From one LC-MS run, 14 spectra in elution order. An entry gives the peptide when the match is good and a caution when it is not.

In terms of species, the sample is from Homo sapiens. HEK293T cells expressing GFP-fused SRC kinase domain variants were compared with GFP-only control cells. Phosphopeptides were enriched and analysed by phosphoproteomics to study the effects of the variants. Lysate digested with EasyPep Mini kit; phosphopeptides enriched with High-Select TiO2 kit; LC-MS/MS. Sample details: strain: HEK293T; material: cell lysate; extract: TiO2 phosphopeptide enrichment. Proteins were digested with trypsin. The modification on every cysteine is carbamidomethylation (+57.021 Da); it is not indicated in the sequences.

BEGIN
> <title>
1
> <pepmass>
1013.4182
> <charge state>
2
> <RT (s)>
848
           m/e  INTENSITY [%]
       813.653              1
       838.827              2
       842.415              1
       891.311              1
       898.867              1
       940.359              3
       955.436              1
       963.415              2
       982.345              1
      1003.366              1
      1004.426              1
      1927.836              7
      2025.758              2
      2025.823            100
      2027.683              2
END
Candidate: TESSPSEASQHSMQS[Phospho]PQK
Confidence in the match: doubtful, 35%
Alternative assignments: TESSPSEASQHS[Phospho]MQSPQK (doubtful, 10%)
Fragment matches (top candidate): b17++ (940.359); b10+ (1004.426); p+ (2025.823)

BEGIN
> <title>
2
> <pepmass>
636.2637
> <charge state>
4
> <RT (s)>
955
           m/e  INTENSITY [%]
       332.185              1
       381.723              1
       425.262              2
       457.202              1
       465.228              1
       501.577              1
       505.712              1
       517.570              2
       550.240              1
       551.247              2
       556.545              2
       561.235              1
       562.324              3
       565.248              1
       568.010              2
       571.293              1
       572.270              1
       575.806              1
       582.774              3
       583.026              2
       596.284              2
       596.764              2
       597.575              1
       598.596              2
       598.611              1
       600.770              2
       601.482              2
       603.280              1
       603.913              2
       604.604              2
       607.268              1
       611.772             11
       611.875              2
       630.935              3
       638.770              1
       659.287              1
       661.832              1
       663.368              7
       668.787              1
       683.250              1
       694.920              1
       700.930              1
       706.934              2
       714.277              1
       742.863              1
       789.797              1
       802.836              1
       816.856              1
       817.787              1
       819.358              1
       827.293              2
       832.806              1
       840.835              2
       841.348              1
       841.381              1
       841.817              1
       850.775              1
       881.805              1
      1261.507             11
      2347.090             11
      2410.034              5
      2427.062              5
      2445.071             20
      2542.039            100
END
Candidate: ERREEQT[Phospho]DTSDGES[Phospho]VTHHIR
Confidence in the match: doubtful, 35%
Alternative assignments: ERREEQTDT[Phospho]SDGES[Phospho]VTHHIR (doubtful, 30%); ERREEQTDTS[Phospho]DGES[Phospho]VTHHIR (doubtful, 10%); ERREEQTDT[Phospho]S[Phospho]DGESVTHHIR (doubtful, 10%)
Fragment matches (top candidate): y5++ (332.185); y6++ (381.723); y3+ (425.262); y7++ (465.228); y4+ (562.324); b4+ (571.293); p-H3PO4++++ (611.772); y11++ (659.287); y5+ (663.368); y17+++ (700.930); b11++ (714.277); b14-H3PO4++ (841.817); b14-H2O++ (881.805); p+ (2542.039)

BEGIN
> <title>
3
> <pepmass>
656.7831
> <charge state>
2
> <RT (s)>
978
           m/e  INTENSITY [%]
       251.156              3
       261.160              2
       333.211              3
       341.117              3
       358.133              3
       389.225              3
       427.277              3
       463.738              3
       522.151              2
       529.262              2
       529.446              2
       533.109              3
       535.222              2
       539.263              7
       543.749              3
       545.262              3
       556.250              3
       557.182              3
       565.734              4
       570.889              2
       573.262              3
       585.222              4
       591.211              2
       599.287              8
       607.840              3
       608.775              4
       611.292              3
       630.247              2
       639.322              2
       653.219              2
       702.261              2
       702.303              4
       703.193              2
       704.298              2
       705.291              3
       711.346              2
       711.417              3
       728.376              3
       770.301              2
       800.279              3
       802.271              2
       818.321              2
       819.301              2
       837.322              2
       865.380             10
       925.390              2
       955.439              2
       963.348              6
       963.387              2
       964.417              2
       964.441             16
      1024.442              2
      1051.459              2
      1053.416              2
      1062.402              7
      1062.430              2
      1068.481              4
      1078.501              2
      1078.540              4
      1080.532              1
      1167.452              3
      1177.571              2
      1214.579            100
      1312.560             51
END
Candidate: HLVYES[Phospho]DQNK
Confidence in the match: confident, 99%
Alternative assignments: -
Bond coverage: 4 of 9
Fragment matches: y2+ (261.160); y9-H3PO4++ (539.263); y5-H3PO4+ (573.262); y5-H2O+ (653.219); y6-H3PO4+ (702.303); b6-H3PO4+ (711.346); y6+ (800.279); y7-H3PO4+ (865.380); y7+ (963.348); y8-H3PO4+ (964.441); y8+ (1062.402); b9-H3PO4+ (1068.481); p+ (1312.560)

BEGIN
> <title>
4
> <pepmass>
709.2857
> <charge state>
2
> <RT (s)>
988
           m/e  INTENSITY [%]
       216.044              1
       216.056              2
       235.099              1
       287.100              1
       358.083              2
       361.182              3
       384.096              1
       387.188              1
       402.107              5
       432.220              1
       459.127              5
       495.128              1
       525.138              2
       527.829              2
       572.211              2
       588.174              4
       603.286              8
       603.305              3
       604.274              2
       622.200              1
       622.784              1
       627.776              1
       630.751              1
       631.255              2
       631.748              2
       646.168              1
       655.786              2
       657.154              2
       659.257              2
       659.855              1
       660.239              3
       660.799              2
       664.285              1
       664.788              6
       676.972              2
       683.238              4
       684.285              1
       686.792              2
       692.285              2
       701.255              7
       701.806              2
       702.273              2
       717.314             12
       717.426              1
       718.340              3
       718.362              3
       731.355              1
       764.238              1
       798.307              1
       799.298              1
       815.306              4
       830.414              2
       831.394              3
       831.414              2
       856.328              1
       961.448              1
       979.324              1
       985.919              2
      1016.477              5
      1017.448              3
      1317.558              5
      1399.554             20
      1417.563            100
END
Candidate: TGY[Phospho]GELNGNAGER
Confidence in the match: fairly confident, 90%
Alternative assignments: -
Bond coverage: 7 of 12
Fragment matches: imm Y(ph) (216.044); int GY[Phospho]G (358.083); y3+ (361.182); b3-H2O+ (384.096); b3+ (402.107); y4+ (432.220); b4+ (459.127); b5+ (588.174); y6+ (603.286); b6-H2O+ (683.238); b6+ (701.255); b7+ (815.306); y8+ (830.414); y10+ (1016.477)

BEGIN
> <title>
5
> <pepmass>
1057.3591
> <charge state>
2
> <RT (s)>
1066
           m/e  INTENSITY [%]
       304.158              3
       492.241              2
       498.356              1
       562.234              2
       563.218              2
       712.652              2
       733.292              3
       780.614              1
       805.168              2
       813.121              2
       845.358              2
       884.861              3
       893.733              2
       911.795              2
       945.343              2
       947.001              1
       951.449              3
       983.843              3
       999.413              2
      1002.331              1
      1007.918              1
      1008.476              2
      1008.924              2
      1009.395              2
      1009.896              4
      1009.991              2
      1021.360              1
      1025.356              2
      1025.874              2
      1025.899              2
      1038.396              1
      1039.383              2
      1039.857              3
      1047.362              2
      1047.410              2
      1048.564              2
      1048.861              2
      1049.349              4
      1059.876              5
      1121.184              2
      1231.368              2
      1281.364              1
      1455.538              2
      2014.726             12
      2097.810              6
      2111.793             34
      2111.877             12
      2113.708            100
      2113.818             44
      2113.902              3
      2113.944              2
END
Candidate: M[Oxidation]LGEDS[Phospho]DEEEEM[Oxidation]DTSER
Confidence in the match: fairly confident, 85%
Alternative assignments: -
Bond coverage: 4 of 16
Fragment matches: y2+ (304.158); y4+ (492.241); y16++ (983.843); p-CH4SO++ (1025.356); p-NH3++ (1048.861); b10+ (1231.368); p+ (2113.708)

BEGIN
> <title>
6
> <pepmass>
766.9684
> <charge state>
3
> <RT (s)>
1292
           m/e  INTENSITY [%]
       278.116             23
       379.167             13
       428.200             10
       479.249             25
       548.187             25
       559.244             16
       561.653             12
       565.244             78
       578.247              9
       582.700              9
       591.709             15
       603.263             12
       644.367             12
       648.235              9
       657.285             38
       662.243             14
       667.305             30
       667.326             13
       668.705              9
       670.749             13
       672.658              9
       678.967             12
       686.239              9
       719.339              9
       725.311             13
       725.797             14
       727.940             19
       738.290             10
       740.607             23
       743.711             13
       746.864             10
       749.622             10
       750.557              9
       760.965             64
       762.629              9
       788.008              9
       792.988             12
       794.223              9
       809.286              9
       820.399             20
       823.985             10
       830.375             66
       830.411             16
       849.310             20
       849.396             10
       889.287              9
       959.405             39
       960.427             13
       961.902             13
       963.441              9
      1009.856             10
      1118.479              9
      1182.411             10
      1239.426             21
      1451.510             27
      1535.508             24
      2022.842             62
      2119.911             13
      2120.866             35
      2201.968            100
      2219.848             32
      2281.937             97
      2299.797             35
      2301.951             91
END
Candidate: VSTHS[Phospho]QEMDSGTEYGMGSSTK
Confidence in the match: tentative, 45%
Alternative assignments: VS[Phospho]THSQEMDSGTEYGMGSSTK (doubtful, 30%); VST[Phospho]HSQEMDSGTEYGMGSSTK (doubtful, 15%)
Fragment matches (top candidate): y5+ (479.249); b9++ (548.187); y11++ (559.244); b10-H2O++ (582.700); b10++ (591.709); b12-NH3++ (662.243); y7+ (667.305); b12++ (670.749); y14++ (725.797); p-H2O+++ (760.965); y8+ (830.375); b7+ (849.310); y9+ (959.405); b10+ (1182.411); b11+ (1239.426); b13-H2O+ (1451.510)

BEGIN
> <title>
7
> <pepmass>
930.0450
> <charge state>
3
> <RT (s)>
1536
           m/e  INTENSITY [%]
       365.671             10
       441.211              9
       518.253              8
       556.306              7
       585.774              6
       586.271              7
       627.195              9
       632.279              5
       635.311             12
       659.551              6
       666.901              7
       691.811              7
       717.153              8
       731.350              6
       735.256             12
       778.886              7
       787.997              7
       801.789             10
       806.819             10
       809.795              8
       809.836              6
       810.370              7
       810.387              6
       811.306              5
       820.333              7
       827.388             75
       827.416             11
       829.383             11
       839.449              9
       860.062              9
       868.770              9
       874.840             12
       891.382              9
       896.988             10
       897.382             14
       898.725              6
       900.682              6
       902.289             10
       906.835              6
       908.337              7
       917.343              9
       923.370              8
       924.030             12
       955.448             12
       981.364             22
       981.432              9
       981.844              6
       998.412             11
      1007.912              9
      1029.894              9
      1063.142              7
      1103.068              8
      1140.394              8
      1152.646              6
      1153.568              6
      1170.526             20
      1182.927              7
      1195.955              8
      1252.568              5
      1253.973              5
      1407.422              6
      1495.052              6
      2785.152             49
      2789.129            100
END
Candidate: EKS[Phospho]SDDDEMDSSLVSQQPPDNQEK
Confidence in the match: tentative, 45%
Alternative assignments: EKSS[Phospho]DDDEMDSSLVSQQPPDNQEK (doubtful, 35%); EKSSDDDEMDSS[Phospho]LVSQQPPDNQEK (doubtful, 5%)
Fragment matches (top candidate): y6++ (365.671); int SQQP (441.211); y4+ (518.253); y10++ (585.774); y10++ 13C (586.271); b5+ (627.195); y11++ (635.311); y14++ (778.886); b14++ (809.795); y7-NH3+ (810.370); y7+ (827.388); p-H3PO4+++ (897.382); b16-H2O++ (908.337); b16++ (917.343); p-H2O+++ (924.030); y8+ (955.448); b17++ (981.364); b18++ (1029.894); y10+ (1170.526); y11-NH3+ (1252.568)

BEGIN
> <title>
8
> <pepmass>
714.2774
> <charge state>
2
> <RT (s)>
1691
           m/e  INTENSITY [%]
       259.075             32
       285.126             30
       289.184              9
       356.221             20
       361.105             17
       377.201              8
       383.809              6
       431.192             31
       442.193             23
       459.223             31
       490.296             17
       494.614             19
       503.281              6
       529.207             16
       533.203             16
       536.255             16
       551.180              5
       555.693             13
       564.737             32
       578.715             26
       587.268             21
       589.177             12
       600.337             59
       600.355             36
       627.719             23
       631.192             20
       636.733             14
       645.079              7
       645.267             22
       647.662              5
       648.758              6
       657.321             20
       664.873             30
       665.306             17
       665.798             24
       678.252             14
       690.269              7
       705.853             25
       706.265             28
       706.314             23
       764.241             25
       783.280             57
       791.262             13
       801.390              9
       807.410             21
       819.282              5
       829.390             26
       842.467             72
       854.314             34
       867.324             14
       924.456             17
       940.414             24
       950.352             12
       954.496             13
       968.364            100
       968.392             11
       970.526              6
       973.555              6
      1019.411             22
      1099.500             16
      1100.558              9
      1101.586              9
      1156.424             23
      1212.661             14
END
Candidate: VGDGMNAY[Phospho]MAYR
Confidence in the match: tentative, 55%
Alternative assignments: VGDGMNAYMAY[Phospho]R (doubtful, 35%)
Fragment matches (top candidate): y9++ (578.715); y10-NH3++ (627.719); b7+ (645.267); y5+ (783.280); y6+ (854.314); y7+ (968.364); y9+ (1156.424)

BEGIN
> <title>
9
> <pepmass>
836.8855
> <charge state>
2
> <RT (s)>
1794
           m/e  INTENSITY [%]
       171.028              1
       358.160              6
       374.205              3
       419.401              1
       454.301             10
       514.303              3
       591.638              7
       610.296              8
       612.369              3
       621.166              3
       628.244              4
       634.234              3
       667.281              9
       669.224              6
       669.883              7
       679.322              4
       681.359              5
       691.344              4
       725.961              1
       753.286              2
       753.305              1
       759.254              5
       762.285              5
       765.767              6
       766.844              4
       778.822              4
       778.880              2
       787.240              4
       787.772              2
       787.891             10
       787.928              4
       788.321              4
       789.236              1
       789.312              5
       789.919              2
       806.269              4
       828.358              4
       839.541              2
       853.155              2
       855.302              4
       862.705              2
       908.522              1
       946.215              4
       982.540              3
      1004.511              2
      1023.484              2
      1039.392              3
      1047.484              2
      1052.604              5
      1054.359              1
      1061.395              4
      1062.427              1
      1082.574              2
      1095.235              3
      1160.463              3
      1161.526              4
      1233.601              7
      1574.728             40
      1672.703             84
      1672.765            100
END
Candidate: S[Phospho]SGKT[Phospho]PETLVPTAPK
Confidence in the match: fairly confident, 85%
Alternative assignments: -
Bond coverage: 5 of 14
Fragment matches: y6+ (612.369); b5+ (621.166); y12++ (681.359); p-H3PO4++ (787.891); p-NH3++ (828.358); y10+ (1052.604); b9+ (1061.395); b10+ (1160.463); y11+ (1233.601); p+ (1672.765)

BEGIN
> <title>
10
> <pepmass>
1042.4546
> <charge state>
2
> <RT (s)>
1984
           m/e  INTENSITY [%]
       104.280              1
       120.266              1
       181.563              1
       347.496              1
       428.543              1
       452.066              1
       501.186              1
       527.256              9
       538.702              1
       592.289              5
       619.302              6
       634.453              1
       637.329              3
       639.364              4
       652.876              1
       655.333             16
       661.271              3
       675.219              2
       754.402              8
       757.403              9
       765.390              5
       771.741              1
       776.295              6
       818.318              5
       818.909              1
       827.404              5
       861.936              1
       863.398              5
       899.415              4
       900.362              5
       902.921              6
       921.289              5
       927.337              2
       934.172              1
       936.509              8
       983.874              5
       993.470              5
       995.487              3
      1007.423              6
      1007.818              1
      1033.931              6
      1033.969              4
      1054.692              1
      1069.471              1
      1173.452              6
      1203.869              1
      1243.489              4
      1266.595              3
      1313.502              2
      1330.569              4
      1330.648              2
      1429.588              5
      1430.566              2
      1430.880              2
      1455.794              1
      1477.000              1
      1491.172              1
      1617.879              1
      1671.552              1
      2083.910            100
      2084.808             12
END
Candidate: ELDPSLVSANDS[Phospho]PSGMQTR
Confidence in the match: doubtful, 35%
Alternative assignments: ELDPSLVS[Phospho]ANDSPSGMQTR (doubtful, 15%); ELDPSLVSANDSPS[Phospho]GMQTR (doubtful, 10%)
Fragment matches (top candidate): y5+ (592.289); b6-H2O+ (637.329); b6+ (655.333); b7+ (754.402); p-H3PO4++ (993.470); y11+ (1243.489); y12-NH3+ (1313.502); y13+ (1429.588); p+ (2083.910)

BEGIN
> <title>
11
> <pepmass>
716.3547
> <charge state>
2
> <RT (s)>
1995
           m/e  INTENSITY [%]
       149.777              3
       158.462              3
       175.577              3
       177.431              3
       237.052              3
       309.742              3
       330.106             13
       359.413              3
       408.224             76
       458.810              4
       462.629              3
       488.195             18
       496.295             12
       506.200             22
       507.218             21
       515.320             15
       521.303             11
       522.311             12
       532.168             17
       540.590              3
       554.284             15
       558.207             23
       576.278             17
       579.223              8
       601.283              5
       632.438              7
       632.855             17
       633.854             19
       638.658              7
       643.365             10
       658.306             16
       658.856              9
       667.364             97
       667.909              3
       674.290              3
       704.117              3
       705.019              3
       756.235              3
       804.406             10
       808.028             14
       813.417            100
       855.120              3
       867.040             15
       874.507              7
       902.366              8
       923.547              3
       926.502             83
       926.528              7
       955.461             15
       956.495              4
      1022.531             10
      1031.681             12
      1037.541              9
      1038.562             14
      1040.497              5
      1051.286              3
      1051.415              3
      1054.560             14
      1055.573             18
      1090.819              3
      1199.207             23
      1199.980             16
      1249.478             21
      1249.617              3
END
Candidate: S[Phospho]PLQLGNEPLQR
Confidence in the match: fairly confident, 90%
Alternative assignments: -
Bond coverage: 4 of 11
Fragment matches: b4-H3PO4+ (408.224); b4-H2O+ (488.195); b4+ (506.200); b5-H3PO4+ (521.303); y11++ (632.855); p-H3PO4++ (667.364); y7+ (813.417); b8-NH3+ (902.366); y8+ (926.502); y9-NH3+ (1037.541); y9+ (1054.560)

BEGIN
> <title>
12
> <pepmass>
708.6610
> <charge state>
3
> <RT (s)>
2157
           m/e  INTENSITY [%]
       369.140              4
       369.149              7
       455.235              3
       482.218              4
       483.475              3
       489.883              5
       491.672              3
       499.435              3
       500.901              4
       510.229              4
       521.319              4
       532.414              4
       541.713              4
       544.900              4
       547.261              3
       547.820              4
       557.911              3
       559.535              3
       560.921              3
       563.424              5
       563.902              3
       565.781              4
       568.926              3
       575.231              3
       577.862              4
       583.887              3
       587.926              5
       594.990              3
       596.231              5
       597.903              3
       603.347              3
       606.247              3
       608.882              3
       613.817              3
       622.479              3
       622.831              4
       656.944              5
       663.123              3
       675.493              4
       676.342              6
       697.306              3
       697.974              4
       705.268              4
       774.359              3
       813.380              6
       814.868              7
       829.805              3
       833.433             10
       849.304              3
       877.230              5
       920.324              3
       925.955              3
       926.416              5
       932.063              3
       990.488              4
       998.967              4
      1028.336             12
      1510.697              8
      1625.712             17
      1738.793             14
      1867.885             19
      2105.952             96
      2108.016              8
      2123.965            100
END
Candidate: QEQIDNQY[Phospho]HSLLELGEK
Confidence in the match: tentative, 55%
Alternative assignments: -
Fragment matches: b3-NH3+ (369.140); b4-NH3+ (482.218); y13++ (813.380); y12+ (1510.697); y13+ (1625.712); y14+ (1738.793); p+ (2123.965)

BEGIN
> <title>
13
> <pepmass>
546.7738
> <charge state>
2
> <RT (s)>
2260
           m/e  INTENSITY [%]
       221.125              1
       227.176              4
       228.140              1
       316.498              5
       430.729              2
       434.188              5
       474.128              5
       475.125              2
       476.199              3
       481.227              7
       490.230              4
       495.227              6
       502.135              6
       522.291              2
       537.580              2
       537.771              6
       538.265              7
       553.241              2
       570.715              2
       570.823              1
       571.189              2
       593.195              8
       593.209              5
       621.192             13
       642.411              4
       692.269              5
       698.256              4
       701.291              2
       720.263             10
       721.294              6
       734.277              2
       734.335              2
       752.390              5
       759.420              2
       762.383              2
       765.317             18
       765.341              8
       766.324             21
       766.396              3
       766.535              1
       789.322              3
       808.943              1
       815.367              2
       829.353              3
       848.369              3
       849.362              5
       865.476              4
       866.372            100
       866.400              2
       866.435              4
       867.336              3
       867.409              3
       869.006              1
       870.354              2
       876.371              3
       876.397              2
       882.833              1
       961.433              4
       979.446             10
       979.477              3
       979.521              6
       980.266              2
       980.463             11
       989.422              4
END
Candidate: LLTY[Phospho]EFVK
Confidence in the match: confident, 98%
Alternative assignments: -
Bond coverage: 4 of 7
Fragment matches: b2+ (227.176); int TY[Phospho]E (474.128); y7-H2O++ (481.227); y7++ (490.230); y4+ (522.291); p-H2O++ (537.771); p-NH3++ (538.265); b4-H2O+ (553.241); int TY[Phospho]EF (621.192); y5+ (765.317); b6-H2O+ (829.353); y6-H2O+ (848.369); y6+ (866.372); y7-H2O+ (961.433); y7+ (979.446)

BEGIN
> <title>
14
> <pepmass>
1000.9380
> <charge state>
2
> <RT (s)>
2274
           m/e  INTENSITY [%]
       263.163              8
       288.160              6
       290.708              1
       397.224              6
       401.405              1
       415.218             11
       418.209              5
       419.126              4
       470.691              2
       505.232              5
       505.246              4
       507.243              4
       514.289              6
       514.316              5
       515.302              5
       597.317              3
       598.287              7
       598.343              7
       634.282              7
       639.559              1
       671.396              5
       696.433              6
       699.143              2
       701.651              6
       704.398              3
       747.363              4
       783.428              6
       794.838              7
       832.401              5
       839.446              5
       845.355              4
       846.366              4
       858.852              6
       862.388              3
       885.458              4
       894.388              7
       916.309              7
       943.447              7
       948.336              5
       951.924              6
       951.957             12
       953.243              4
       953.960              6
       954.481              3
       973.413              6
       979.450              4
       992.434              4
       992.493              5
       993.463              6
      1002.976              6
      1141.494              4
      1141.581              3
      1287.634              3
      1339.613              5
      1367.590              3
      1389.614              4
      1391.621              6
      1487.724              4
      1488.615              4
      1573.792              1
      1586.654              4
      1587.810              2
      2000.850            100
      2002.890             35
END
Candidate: VDSLVSLS[Phospho]EEDLESDQR
Confidence in the match: tentative, 50%
Alternative assignments: VDSLVS[Phospho]LSEEDLESDQR (tentative, 50%)
Fragment matches (top candidate): b4+ (415.218); y3+ (418.209); y4+ (505.232); b5+ (514.289); y5+ (634.282); y6+ (747.363); b8-H3PO4+ (783.428); y7-NH3+ (845.355); y7-NH3+ 13C (846.366); y7+ (862.388); p-H3PO4++ (951.957); y8-H2O+ (973.413); p-NH3++ (992.434); b12+ (1367.590); y12-H3PO4+ (1389.614); y13+ (1586.654)